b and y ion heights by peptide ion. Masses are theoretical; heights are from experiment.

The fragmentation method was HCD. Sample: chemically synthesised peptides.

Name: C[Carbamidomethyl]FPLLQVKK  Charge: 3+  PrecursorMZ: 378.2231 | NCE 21
147.113	5	y1
187.642	1	y3²⁺
251.671	2	y4²⁺
275.208	3	y2
308.106	11	b2
308.213	2	y5²⁺
364.755	2	y6²⁺
374.276	6	y3
405.159	4	b3
413.281	100	y7²⁺
486.816	6	y8²⁺
493.778	1	b8²⁺
502.335	10	y4
518.243	10	b4
615.419	11	y5
631.327	3	b5
728.503	6	y6
759.386	1	b6
825.556	1	y7

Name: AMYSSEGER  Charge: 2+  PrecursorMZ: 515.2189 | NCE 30
175.119	11	y1
203.085	29	b2
304.162	1	y2
361.183	12	y3
366.148	4	b3
414.180	5	y7²⁺
453.180	1	b4
479.700	1	y8²⁺
490.226	7	y4
577.258	33	y5
664.290	74	y6
827.353	100	y7
958.393	2	y8

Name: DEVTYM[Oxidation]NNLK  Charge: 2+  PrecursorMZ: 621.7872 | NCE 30
147.113	6	y1
245.077	100	b2
260.197	2	y2
344.145	14	b3
374.240	3	y3
399.694	5	y6²⁺
445.193	8	b4
450.218	7	y7²⁺
488.283	9	y4
499.752	5	y8²⁺
635.318	18	y5
798.381	37	y6
899.429	71	y7
998.498	21	y8

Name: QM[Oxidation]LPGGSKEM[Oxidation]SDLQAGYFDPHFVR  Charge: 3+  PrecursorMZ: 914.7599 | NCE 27
175.119	13	y1
276.101	27	b2
328.187	11	y5²⁺
389.185	21	b3
421.256	10	y3
569.277	5	y9²⁺
647.276	5	b12²⁺
655.367	100	y5
668.825	5	y11²⁺
770.394	11	y6
917.463	25	y7
1080.526	14	y8
1129.021	6	y20²⁺
1137.548	37	y9
1177.547	51	y21²⁺
1208.585	38	y10
1234.089	8	y22²⁺
1284.580	4	b23²⁺
1336.643	11	y11
1449.727	5	y12

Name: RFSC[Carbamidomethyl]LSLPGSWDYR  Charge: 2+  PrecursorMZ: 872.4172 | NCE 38
175.119	20	y1
304.177	1	b2
338.182	100	y2
391.209	1	b3
453.209	2	y3
551.240	2	b4
639.289	1	y4
664.324	2	b5
751.356	5	b6
783.342	2	y6
880.395	12	y7
993.479	2	y8
1018.514	2	b9
1080.511	5	y9
1105.546	3	b10
1193.595	2	y10
1291.625	2	b11
1353.626	1	y11
1406.652	22	b12
1440.658	3	y12
1587.726	2	y13

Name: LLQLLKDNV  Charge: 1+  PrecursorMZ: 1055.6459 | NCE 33
227.175	19	b2
355.234	100	b3
468.318	34	b4
475.251	25	y4
588.335	13	y5
824.524	7	b7
938.567	10	b8

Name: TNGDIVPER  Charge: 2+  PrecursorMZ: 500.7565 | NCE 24
175.119	5	y1
216.098	41	b2
273.119	8	b3
304.162	1	y2
388.146	15	b4
401.214	100	y3
450.233	3	y8²⁺
500.283	89	y4
600.299	7	b6
613.367	43	y5
728.394	17	y6
785.415	93	y7
826.394	1	b8
899.458	4	y8

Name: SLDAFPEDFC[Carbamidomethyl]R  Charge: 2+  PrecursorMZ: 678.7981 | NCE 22
175.119	1	y1
201.123	9	b2
316.150	16	b3
335.150	1	y2
387.187	19	b4
412.174	5	y6²⁺
482.218	2	y3
485.708	4	y7²⁺
534.256	18	b5
578.740	1	y9²⁺
597.245	2	y4
631.309	1	b6
726.288	2	y5
823.340	100	y6
970.409	17	y7
1041.446	6	y8
1156.473	10	y9

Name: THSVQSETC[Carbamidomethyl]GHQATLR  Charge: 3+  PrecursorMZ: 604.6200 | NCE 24
175.119	3	y1
239.114	46	b2
326.146	6	b3
391.717	2	y7²⁺
425.214	2	b4
460.288	5	y4
471.732	1	y8²⁺
522.256	4	y9²⁺
553.273	2	b5
588.346	5	y5
612.757	4	b11²⁺
630.294	9	y11²⁺
676.786	3	b12²⁺
694.323	12	y12²⁺
743.857	15	y13²⁺
769.348	1	b7
782.427	2	y7
787.373	100	y14²⁺
942.457	2	y8
1043.505	2	y9

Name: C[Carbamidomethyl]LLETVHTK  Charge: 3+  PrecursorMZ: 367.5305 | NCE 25
147.113	12	y1
193.113	16	y3²⁺
242.648	6	y4²⁺
248.160	27	y2
274.122	37	b2
293.171	13	y5²⁺
357.693	13	y6²⁺
385.219	57	y3
387.206	16	b3
414.235	54	y7²⁺
427.215	2	b7²⁺
470.777	7	y8²⁺
477.739	2	b8²⁺
484.288	21	y4
516.249	7	b4
585.336	100	y5
617.296	4	b5
714.378	75	y6
827.462	10	y7

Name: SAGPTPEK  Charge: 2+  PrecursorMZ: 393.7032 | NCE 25
147.113	5	y1
159.076	36	b2
216.098	9	b3
276.155	1	y2
286.158	13	y5²⁺
314.669	13	y6²⁺
350.187	3	y7²⁺
373.208	25	y3
414.198	1	b5
474.256	6	y4
571.309	16	y5
628.330	100	y6
640.294	1	b7
699.367	7	y7

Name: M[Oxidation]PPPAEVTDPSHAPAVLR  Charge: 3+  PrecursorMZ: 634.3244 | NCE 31
175.119	16	y1
245.095	12	b2
278.184	2	y5²⁺
288.203	3	y2
382.232	19	y7²⁺
387.271	2	y3
425.748	8	y8²⁺
474.275	58	y9²⁺
531.788	3	y10²⁺
555.361	93	y5
582.312	3	y11²⁺
626.398	46	y6
631.846	7	y12²⁺
638.287	4	b12²⁺
639.281	4	b6
696.367	7	y13²⁺
731.886	8	y14²⁺
738.349	2	b7
763.457	14	y7
780.412	43	y15²⁺
807.385	8	b16²⁺
828.939	100	y16²⁺
850.489	6	y8
877.465	10	y17²⁺
947.542	46	y9
954.424	8	b9
1062.569	5	y10
1138.509	4	b11
1163.617	11	y11
1462.765	2	y14

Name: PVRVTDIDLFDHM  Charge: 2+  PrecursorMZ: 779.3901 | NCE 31
150.058	7	y1
197.128	5	b2
287.117	82	y2
353.230	5	b3
402.144	24	y3
448.745	13	b8²⁺
505.287	4	b9²⁺
549.213	11	y4
553.346	4	b5
636.335	8	b11²⁺
662.297	23	y5
668.373	36	b6
704.865	56	b12²⁺
777.324	8	y6
781.457	8	b7
890.408	16	y7
896.484	60	b8
1009.568	19	b9
1156.636	26	b10
1205.551	5	y10
1271.663	100	b11